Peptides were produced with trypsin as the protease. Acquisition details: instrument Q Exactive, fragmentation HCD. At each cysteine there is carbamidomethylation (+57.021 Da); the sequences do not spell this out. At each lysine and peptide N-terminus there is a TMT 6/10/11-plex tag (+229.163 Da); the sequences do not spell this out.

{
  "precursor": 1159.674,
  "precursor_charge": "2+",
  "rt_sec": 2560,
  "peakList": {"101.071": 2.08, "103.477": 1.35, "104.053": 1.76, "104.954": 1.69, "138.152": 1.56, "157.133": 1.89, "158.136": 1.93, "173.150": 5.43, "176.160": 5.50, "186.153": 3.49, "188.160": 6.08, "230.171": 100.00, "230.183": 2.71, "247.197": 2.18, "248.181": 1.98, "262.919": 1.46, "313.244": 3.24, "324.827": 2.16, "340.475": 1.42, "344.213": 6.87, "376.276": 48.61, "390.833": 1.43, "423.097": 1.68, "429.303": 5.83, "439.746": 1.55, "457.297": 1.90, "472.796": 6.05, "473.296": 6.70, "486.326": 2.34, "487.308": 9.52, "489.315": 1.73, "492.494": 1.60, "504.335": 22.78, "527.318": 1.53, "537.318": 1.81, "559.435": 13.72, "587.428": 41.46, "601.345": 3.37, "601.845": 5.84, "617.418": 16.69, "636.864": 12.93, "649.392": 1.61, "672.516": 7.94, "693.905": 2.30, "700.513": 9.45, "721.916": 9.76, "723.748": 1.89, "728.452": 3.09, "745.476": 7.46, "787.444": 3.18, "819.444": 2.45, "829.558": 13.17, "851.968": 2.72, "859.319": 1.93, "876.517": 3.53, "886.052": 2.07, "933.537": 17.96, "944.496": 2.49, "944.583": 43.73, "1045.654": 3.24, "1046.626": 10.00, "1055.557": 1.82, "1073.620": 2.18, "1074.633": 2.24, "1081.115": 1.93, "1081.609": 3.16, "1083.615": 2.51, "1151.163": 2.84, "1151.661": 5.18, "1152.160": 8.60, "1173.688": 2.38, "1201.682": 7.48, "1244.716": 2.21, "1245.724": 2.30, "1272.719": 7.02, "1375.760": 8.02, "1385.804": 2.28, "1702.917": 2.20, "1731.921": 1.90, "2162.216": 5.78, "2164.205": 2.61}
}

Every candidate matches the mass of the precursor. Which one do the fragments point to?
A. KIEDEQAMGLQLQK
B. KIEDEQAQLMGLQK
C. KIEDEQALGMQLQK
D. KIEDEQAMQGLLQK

Candidate C. In terms of matched b and y ions, the counts are 16 for A, 14 for B, 20 for C and 14 for D.

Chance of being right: 99%
Labelled peaks: intact tag = 230.171 | y1 = 376.276 | b4 = 944.583 | b1 = 587.428 | y2 = 504.335 | y6 = 933.537 | y3 = 617.418 | a1 = 559.435 | b3 = 829.558 | b7²⁺ = 636.864 | y7 = 1046.626 | b9²⁺ = 721.916 | y2-NH3 = 487.308 | b2 = 700.513 | prec-NH3²⁺+2i = 1152.160 | a2 = 672.516 | b6 = 1201.682 | y4 = 745.476 | b7 = 1272.719 | prec-NH3²⁺+i = 1151.661 | y5 = 876.517 | b10²⁺ = 787.444 | y4-NH3 = 728.452 | prec-NH3²⁺ = 1151.163 | a6 = 1173.688 | y2-H2O = 486.326 | y9 = 1245.724 | b8 = 1385.804 | b5 = 1073.620 | imm(Q) = 101.071 | y13 = 1731.921 | imm(M) = 104.053